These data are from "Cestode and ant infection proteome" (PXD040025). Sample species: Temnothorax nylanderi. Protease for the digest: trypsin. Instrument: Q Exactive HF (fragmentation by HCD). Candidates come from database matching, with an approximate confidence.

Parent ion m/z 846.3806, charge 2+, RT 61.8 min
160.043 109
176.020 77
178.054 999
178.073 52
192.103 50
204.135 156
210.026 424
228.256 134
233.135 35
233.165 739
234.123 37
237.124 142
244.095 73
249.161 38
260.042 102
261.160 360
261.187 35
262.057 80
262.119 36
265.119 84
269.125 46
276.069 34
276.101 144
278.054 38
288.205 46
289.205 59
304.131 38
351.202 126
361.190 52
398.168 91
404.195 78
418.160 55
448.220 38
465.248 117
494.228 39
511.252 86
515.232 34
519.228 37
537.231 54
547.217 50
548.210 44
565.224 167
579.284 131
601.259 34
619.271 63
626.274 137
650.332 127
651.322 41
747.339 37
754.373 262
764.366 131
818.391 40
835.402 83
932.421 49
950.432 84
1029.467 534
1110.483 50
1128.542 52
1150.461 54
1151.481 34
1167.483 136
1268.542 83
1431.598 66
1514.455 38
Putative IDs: no confident match
Neutral mass: 1690.747 Da